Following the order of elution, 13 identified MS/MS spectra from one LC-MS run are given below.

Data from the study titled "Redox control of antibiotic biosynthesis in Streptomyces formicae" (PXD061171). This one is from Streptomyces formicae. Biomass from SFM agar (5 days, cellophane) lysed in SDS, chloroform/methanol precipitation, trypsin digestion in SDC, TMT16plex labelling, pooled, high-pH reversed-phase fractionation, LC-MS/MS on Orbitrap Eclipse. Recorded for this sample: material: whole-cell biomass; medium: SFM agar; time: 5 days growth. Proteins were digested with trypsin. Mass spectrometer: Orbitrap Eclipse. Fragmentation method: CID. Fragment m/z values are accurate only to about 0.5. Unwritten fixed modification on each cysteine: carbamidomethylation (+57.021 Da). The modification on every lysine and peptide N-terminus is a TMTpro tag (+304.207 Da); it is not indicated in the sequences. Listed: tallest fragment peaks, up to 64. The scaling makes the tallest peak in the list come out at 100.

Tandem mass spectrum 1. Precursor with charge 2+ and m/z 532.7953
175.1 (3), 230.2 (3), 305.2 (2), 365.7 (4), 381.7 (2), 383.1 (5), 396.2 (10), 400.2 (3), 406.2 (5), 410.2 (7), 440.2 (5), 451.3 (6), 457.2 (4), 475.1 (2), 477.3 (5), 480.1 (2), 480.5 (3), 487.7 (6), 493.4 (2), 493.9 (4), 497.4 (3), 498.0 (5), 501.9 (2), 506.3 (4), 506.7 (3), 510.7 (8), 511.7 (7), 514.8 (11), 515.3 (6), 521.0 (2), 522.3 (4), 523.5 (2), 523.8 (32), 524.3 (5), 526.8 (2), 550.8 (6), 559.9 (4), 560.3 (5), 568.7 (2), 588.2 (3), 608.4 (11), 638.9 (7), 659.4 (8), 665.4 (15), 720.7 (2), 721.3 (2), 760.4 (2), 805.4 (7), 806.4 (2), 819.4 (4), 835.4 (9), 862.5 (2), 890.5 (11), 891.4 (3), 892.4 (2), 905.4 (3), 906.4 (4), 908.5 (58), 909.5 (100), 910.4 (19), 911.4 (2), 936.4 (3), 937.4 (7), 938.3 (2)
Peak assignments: y1 +R at 175.1 | y4 +PGA at 400.2 | y5 +G at 457.2 | y6 +M at 588.2 | y7 +A at 659.4 | b1 +T at 406.2 | b2 +A at 477.3 | b3 +M at 608.4 | b4 +G at 665.4 | b6 +PG at 819.4 | b7 +A at 890.5 | y4-NH3 at 383.1 | y5-NH3 at 440.2 | parent-H2O^2 at 523.8 | b7 isotope at 891.4
Shortlist: {"TAMGPGAR": "99%"}

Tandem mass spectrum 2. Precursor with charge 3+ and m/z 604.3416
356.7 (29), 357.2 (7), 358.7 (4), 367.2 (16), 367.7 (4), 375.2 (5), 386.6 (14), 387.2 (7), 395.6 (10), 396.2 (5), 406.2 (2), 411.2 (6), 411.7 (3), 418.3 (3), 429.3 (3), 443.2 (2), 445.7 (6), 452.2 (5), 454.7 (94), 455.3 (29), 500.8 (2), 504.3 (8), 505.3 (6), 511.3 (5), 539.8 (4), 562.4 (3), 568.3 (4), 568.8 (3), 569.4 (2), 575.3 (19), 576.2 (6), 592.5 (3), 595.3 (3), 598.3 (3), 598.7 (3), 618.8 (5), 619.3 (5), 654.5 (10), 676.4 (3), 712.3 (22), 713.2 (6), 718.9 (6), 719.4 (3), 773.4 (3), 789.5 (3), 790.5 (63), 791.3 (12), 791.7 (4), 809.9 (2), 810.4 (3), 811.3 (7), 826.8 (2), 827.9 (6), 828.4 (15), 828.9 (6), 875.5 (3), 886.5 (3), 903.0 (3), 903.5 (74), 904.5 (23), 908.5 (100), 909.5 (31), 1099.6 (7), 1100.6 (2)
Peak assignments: y3 +SLR at 375.2 | y4 +E at 504.3 | y5 +A at 575.3 | y6 +H at 712.3 | y6^2 at 356.7 | y7 +V at 811.3 | y8 +P at 908.5 | y8^2 at 454.7 | y9^2 +L at 511.3 | y10^2 +G at 539.8 | y11^2 +G at 568.3 | b3 +TVG at 562.4 | b4 +N at 676.4 | b5^2 +G at 367.2 | b6 +G at 790.5 | b6^2 at 395.6 | b7 +L at 903.5 | b7^2 at 452.2 | b8^2 +P at 500.8 | b9 +V at 1099.6 | b10^2 +H at 618.8 | b11^2 +A at 654.5 | b12^2 +E at 718.9 | b6-NH3 at 773.4 | y5 isotope at 576.2 | y6 isotope at 713.2 | b6 isotope at 791.3 | b7 isotope at 904.5 | y8 isotope at 909.5 | b9 isotope at 1100.6
Shortlist: {"TVGNGGLPVHAESLR": "99%"}

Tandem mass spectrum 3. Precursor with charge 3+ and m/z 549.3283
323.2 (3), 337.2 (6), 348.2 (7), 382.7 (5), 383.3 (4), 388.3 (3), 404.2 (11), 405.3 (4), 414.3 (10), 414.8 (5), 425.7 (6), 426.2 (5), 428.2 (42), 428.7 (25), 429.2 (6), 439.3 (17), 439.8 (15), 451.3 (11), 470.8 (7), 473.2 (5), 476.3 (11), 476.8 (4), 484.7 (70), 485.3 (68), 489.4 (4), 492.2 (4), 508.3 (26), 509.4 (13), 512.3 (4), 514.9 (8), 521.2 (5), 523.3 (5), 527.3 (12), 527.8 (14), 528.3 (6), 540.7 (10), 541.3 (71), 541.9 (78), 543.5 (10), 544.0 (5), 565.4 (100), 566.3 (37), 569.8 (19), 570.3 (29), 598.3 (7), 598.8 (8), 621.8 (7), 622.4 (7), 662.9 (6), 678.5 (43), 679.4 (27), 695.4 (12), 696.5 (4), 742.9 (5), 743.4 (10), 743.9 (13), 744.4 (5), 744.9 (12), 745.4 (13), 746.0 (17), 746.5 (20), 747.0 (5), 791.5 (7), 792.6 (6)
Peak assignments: y1 +K at 451.3 | y2 +G at 508.3 | y3 +G at 565.4 | y4 +L at 678.5 | y5 +L at 791.5 | y9^2 at 621.8 | b1 +V at 404.2 | b4 +PGH at 695.4 | b5^2 +C at 428.2 | b6^2 +L at 484.7 | b7^2 +L at 541.3 | b8^2 +G at 570.3 | b9^2 +G at 598.3 | parent-H2O^3 at 543.5 | b1 isotope at 405.3 | y3 isotope at 566.3 | b4 isotope at 696.5
Shortlist: {"VPGHCLLGGK": "99%"}

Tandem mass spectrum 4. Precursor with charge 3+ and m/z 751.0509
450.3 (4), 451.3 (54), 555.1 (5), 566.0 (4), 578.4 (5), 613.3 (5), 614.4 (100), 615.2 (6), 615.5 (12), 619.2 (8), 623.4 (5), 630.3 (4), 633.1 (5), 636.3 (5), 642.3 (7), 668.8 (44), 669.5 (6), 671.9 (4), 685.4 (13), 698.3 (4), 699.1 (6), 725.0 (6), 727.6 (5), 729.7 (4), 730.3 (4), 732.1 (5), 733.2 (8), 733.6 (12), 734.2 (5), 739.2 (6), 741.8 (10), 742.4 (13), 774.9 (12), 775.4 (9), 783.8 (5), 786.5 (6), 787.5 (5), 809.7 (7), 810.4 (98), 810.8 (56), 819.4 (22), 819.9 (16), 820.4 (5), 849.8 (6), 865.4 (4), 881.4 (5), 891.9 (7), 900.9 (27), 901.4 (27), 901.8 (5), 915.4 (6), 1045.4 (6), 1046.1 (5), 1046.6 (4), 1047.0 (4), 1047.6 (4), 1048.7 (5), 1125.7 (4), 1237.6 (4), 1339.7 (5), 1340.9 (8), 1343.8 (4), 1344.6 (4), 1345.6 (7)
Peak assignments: y1 +K at 451.3 | y2 +Y at 614.4 | y3 +A at 685.4 | y4 +T at 786.5 | y5 +E at 915.4 | y9^2 at 671.9 | b8 at 1237.6 | b8^2 at 619.2 | b9^2 +V at 668.8 | b10^2 +E at 733.6 | b11^2 +T at 783.8 | b12^2 +A at 819.4 | b13^2 +Y at 900.9 | b11-H2O^2 at 774.9 | b12-H2O^2 at 810.4
Shortlist: {"CDITDAEQVETAYK": "99%"}

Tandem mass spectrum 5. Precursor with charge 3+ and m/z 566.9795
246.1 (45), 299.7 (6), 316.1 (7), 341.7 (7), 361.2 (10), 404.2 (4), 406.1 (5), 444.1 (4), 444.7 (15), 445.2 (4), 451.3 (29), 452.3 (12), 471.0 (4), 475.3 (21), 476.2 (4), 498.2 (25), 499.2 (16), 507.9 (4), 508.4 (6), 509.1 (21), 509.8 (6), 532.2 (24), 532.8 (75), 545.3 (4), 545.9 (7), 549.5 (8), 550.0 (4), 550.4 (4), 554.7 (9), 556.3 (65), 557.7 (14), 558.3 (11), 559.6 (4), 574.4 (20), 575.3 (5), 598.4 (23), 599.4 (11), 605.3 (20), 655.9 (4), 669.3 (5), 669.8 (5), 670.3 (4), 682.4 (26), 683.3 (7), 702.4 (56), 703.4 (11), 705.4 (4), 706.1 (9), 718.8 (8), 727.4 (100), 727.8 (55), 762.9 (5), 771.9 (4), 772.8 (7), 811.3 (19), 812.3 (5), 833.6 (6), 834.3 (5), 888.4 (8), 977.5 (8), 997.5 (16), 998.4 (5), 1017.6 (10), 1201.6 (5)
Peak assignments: y2 +AR at 246.1 | y3 +D at 361.2 | y4 +H at 498.2 | y6 +LA at 682.4 | y6^2 at 341.7 | y7 +E at 811.3 | y7^2 at 406.1 | y8 +W at 997.5 | b1 +V at 404.2 | b2 +A at 475.3 | b3 +V at 574.4 | b4 +Q at 702.4 | b5 +W at 888.4 | b6 +E at 1017.6 | b8 +LA at 1201.6 | b9^2 +H at 669.8 | b10^2 +D at 727.4 | b11^2 +A at 762.9 | b3-H2O at 556.3 | b2 isotope at 476.2 | b3 isotope at 575.3 | y6 isotope at 683.3 | b4 isotope at 703.4 | y7 isotope at 812.3 | y8 isotope at 998.4
Shortlist: {"VAVQWELAHDAR": "99%"}

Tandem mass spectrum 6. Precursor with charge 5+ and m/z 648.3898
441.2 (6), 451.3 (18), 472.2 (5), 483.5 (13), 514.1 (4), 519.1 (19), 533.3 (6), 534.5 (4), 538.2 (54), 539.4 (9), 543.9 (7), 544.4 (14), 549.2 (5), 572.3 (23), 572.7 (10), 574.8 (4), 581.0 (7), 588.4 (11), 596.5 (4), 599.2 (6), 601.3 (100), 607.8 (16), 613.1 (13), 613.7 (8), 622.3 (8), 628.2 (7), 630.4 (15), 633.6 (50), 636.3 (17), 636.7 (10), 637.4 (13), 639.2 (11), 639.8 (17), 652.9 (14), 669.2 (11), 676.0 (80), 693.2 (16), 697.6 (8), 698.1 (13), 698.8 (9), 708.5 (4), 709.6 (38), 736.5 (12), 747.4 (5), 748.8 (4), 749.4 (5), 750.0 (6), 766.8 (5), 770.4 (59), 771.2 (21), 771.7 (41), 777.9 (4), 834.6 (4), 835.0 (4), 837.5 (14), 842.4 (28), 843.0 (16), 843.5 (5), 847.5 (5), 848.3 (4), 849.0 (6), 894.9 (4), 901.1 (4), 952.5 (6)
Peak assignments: y1 +K at 451.3 | y2 +S at 538.2 | y4 +AV at 708.5 | y5 +E at 837.5 | y6 +D at 952.5 | y10^2 at 842.4 | b3^2 +LDK at 483.5 | b5^2 +PL at 588.4 | b6^2 +E at 652.9 | b7^2 +I at 709.6 | y2 isotope at 539.4
Shortlist: {"LDKPLEIHGEKIDEAVSK": "99%"}

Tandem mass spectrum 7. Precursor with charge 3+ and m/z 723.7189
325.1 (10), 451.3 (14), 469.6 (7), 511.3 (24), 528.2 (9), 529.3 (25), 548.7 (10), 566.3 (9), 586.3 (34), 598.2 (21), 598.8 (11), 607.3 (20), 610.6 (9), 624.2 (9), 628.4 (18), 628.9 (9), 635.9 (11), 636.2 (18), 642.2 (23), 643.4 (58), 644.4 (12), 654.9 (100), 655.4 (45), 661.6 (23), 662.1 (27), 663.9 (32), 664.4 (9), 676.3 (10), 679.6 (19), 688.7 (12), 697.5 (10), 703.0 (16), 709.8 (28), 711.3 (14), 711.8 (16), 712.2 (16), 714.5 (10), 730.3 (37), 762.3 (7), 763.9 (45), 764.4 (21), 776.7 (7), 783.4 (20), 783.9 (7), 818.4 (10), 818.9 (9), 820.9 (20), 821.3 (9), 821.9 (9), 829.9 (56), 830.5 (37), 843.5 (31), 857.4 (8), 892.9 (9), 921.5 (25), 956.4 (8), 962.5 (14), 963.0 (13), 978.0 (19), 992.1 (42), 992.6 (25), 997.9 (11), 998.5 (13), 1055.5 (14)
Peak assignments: y5 at 529.3 | y6 +G at 586.3 | y7 +G at 643.4 | y8 +S at 730.3 | y9 +L at 843.5 | b7 at 1055.5 | b10^2 +GTL at 663.9 | b12^2 +LS at 763.9 | b14^2 +GG at 820.9 | b18^2 at 998.5 | b10-H2O^2 at 654.9 | b13-H2O^2 at 783.4 | y13^2 or b9^2 at 607.3 | y7 isotope at 644.4
Shortlist: {"AENSSYVGTLLSGGPTGVR": "90%"}

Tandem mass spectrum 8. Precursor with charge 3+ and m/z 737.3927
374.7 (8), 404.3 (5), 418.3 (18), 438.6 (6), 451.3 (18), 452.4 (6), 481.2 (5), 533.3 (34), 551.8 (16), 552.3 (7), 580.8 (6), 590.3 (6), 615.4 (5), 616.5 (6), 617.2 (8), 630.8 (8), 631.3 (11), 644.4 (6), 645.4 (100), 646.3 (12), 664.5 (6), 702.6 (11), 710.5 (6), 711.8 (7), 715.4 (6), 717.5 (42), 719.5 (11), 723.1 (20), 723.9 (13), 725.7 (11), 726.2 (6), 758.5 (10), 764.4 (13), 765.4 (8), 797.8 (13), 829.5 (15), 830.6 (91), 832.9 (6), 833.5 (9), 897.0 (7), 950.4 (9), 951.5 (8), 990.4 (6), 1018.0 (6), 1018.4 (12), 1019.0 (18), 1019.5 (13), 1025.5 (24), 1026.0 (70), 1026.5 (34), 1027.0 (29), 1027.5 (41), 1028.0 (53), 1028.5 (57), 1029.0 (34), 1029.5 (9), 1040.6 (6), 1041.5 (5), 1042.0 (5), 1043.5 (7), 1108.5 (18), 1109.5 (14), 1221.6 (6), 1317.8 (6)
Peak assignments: y4 at 418.3 | y7 +FAQ at 764.4 | y8 +W at 950.4 | y10 +GT at 1108.5 | y11 +I at 1221.6 | b4^2 at 374.7 | b7^2 +QII at 551.8 | b9^2 +GT at 631.3 | b11^2 +WF at 797.8 | b12^2 +A at 832.9 | b13^2 +Q at 897.0 | b16^2 +GGE at 1019.0 | y13-H2O^2 at 723.1 | y6 or y16^3 at 617.2 | y10 isotope at 1109.5
Shortlist: {"GRTEQIIGTWFAQGGER": "90%"}

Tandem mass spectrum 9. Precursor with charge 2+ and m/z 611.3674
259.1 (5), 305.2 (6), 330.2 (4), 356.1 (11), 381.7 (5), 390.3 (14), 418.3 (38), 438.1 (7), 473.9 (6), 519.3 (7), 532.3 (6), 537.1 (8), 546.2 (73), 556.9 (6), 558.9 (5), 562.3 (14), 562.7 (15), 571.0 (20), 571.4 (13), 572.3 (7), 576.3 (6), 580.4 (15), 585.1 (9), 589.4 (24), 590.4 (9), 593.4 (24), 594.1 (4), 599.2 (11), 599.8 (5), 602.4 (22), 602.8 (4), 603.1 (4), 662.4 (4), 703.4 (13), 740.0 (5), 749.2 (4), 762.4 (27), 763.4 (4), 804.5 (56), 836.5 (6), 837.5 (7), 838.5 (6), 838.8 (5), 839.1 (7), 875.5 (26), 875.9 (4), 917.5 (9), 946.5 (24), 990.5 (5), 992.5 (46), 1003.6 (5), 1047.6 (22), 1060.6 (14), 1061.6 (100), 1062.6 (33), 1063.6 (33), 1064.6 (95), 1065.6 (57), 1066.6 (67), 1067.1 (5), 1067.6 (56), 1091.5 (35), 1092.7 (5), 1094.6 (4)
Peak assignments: y6 at 703.4 | y7 +T at 804.5 | b1 +I at 418.3 | b2 +T at 519.3 | b3 +G at 576.3 | b4 +W at 762.4 | b5 +L at 875.5 | b6 +A at 946.5 | b7 +T at 1047.6 | y2-NH3 at 259.1 | y3-NH3 at 330.2 | a1 at 390.3 | parent-H2O^2 at 602.4 | b4 isotope at 763.4
Shortlist: {"ITGWLATR": "99%"}

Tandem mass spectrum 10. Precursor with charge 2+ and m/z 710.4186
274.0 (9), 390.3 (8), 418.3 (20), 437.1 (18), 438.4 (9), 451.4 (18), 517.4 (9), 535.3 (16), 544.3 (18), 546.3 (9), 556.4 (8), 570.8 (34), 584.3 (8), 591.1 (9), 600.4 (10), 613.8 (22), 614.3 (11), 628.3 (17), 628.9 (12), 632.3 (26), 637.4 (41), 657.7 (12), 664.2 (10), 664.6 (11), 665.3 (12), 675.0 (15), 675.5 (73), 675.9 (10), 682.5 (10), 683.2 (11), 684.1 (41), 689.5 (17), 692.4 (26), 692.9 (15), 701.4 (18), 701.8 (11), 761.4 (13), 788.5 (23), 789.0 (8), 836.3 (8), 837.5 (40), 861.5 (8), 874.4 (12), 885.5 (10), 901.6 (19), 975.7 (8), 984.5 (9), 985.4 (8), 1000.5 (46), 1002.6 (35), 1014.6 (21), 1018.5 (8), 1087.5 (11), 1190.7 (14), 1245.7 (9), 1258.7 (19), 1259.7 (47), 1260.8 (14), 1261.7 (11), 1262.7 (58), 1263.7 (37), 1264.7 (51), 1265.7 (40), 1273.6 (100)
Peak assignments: y5 at 632.3 | y6 +E at 761.4 | y7 +L at 874.4 | y8 +Q at 1002.6 | b1 +L at 418.3 | b2 +Q at 546.3 | b4 +LE at 788.5 | b5 +L at 901.6 | b6 +I at 1014.6 | b8 +CA at 1245.7 | a1 at 390.3 | parent-H2O^2 at 701.4
Shortlist: {"LQLELICAR": "90%"}

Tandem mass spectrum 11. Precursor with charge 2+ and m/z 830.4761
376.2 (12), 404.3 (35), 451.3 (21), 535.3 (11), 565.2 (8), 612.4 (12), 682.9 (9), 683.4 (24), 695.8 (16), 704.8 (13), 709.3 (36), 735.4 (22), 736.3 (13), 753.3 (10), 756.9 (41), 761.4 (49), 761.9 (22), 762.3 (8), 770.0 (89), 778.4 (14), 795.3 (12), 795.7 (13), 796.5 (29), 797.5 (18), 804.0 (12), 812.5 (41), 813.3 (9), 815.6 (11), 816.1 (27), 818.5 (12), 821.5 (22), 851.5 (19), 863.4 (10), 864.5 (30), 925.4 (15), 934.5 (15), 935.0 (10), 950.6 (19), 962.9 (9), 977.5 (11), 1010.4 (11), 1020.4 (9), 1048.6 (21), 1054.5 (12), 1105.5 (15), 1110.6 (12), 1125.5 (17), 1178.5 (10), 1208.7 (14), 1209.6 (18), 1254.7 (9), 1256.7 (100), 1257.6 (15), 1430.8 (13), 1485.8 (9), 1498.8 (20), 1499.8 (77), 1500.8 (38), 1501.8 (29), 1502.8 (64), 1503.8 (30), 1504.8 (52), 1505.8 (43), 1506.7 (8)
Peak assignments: y6 at 612.4 | y7 +A at 683.4 | y8 +I at 796.5 | y9 +E at 925.4 | y10 +E at 1054.5 | y11 +A at 1125.5 | y12 +M at 1256.7 | b1 +V at 404.3 | b2 +M at 535.3 | b4 +AE at 735.4 | b5 +E at 864.5 | b6 +I at 977.5 | b7 +A at 1048.6 | b8 +G at 1105.5 | b12 at 1485.8 | a1 at 376.2 | parent-H2O^2 at 821.5 | b4 isotope at 736.3 | y8 isotope at 797.5 | y12 isotope at 1257.6
Shortlist: {"VMAEEIAGPLGLR": "99%"}

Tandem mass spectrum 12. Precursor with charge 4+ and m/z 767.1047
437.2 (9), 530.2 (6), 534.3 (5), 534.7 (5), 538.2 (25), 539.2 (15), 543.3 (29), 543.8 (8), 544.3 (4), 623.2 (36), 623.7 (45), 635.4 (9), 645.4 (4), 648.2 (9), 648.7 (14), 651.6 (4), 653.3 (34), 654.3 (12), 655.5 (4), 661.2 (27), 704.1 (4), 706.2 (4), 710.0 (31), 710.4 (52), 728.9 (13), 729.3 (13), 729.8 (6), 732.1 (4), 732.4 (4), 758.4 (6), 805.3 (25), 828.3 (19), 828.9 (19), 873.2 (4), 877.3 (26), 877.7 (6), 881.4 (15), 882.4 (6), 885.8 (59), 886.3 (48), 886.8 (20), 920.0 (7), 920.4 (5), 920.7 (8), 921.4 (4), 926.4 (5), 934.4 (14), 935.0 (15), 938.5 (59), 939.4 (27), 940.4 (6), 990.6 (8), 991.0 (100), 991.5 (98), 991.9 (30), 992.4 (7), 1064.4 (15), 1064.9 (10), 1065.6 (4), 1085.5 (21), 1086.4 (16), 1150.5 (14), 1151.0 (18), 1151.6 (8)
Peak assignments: y3 +FDR at 437.2 | y4 +T at 538.2 | y5 +D at 653.3 | y7 +DL at 881.4 | y8 +G at 938.5 | y9 +F at 1085.5 | y9^2 at 543.3 | b12^2 at 828.9 | b13^2 +D at 885.8 | b14^2 +P at 934.4 | b15^2 +L at 991.0 | b16^2 +F at 1064.4 | b18^2 +GD at 1151.0 | y8-H2O at 920.4 | y5 isotope at 654.3 | y7 isotope at 882.4 | y8 isotope at 939.4 | y9 isotope at 1086.4
Shortlist: {"DFGYDVSDHTDVDPLFGDLDTFDR": "90%"}

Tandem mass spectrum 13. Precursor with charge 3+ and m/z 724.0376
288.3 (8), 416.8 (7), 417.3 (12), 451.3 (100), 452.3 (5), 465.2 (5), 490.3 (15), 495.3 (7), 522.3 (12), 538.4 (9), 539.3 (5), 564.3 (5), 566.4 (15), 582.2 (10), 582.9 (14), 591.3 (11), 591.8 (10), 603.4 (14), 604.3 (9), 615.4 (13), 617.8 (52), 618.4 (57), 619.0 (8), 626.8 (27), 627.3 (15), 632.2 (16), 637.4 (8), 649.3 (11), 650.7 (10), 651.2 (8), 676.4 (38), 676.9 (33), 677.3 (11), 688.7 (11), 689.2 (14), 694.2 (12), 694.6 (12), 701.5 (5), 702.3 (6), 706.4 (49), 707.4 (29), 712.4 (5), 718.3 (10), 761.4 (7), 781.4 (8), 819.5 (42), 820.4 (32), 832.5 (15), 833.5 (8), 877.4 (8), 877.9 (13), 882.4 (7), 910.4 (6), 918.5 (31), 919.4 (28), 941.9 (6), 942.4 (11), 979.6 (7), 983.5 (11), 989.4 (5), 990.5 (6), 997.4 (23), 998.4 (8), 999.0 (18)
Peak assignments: y2 +LR at 288.3 | y3 +E at 417.3 | y4 +W at 603.4 | y6 +TD at 819.5 | y7 +V at 918.5 | y8^2 +A at 495.3 | b4 at 761.4 | b5 +A at 832.5 | b6 +F at 979.6 | b8^2 +DS at 591.3 | b9^2 +A at 626.8 | b10^2 +V at 676.4 | b13^2 +TDW at 877.9 | b14^2 +E at 942.4 | b15^2 +L at 999.0 | y5-NH3 at 701.5 | b9-H2O^2 at 617.8 | a3 at 618.4 | b5 isotope at 833.5
Shortlist: {"VELDAFDSAVTDWELR": "99%"}